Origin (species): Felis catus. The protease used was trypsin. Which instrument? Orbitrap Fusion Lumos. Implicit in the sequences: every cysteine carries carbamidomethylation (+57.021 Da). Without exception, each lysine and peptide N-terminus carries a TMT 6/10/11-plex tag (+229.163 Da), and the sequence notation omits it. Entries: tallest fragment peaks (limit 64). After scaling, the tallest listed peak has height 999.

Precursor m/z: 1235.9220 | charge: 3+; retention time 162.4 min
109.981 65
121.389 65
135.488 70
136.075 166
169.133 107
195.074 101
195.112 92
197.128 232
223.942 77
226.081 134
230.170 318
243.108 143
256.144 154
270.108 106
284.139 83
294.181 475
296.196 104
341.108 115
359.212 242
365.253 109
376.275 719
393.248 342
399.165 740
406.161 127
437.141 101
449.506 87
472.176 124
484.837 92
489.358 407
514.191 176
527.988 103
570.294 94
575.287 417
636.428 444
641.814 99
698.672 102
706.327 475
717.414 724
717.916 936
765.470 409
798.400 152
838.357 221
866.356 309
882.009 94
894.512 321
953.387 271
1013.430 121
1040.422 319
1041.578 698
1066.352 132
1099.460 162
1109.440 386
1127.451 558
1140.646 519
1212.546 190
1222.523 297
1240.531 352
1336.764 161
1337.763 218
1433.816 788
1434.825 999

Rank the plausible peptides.
ESEMCSSSIYNQNDPWDPPVVFEEFLK
Assignment confidence: 0.99

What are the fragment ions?
Y immonium = 136.075, internal-PV-CO = 169.133, internal-PP = 195.112, internal-PV = 197.128, whole tag = 230.170, internal-NQ = 243.108, internal-PW-CO = 256.144, internal-PW = 284.139, internal-PPV = 294.181, internal-PVV = 296.196, b1 = 359.212, y1 = 376.275, internal-PPVV = 393.248, internal-DPW = 399.165, internal-FEE = 406.161, internal-NQND = 472.176, y2 = 489.358, internal-DPWD = 514.191, b3 = 575.287, y3 = 636.428, b4 = 706.327, y10++ = 717.414, y10++ iso1 = 717.916, y4 = 765.470, a5 = 838.357, b5 = 866.356, y5 = 894.512, b6 = 953.387, b7 = 1040.422, y6 = 1041.578, a8 = 1099.460, b8-H2O = 1109.440, b8 = 1127.451, y7 = 1140.646, a9 = 1212.546, b9-H2O = 1222.523, b9 = 1240.531, y9 = 1336.764, y9 iso1 = 1337.763, y10 = 1433.816, y10 iso1 = 1434.825

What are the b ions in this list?
b1, b3, b4, b5, b6, b7, b8 and b9.